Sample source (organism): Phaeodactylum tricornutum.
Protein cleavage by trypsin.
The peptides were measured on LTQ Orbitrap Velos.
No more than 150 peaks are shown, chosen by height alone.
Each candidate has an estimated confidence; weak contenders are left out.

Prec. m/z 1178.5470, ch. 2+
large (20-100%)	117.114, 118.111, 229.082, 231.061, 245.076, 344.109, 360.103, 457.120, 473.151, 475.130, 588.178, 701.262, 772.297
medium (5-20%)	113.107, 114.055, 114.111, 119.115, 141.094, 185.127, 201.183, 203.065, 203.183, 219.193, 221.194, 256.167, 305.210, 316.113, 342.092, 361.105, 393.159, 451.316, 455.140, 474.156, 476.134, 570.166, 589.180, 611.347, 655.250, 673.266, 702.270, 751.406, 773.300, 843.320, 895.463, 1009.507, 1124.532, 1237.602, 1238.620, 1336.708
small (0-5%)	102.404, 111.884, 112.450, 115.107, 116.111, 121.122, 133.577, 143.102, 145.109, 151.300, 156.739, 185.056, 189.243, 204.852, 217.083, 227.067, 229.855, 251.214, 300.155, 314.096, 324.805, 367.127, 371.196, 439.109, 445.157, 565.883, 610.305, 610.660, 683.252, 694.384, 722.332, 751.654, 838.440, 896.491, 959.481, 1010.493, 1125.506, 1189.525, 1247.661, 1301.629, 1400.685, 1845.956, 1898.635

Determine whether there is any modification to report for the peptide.
Yes, list acetylation on the N-terminus, oxidation on M17, carbamidomethylation on C18 and an iTRAQ 8-plex tag on K19.

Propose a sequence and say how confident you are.
[+42.0106]-ADDEDIAALVIDNGSGM[+15.9949]C[+57.0215]K[+304.2054] (99%)

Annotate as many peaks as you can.
113.11 [reporter], 114.11 [reporter], 115.11 [reporter], 116.11 [reporter], 117.11 [reporter], 118.11 [reporter], 119.12 [reporter], 121.12 [reporter], 229.08 [b2+], 256.17 [IAA internal], 300.16 [DIA internal], 305.21 [tag ion], 316.11 [a3+], 342.09 [DDE-H2O internal], 344.11 [b3+], 360.10 [DDE internal], 361.11 [DDE internal M+1], 445.16 [a4+], 451.32 [y1+], 455.14 [b4-H2O+], 473.15 [b4+], 474.16 [b4+ M+1], 475.13 [DDED internal], 476.13 [DDED internal M+1], 570.17 [b5-H2O+], 588.18 [b5+], 589.18 [b5+ M+1], 611.35 [y2+], 673.27 [a6+], 683.25 [b6-H2O+], 694.38 [y3-CH4SO+], 701.26 [b6+], 702.27 [b6+ M+1], 751.41 [y4-CH4SO+], 772.30 [b7+], 773.30 [b7+ M+1], 838.44 [y5-CH4SO+], 895.46 [y6-CH4SO+], 1009.51 [y7-CH4SO+], 1124.53 [y8-CH4SO+], 1301.63 [y9+], 1400.69 [y10+]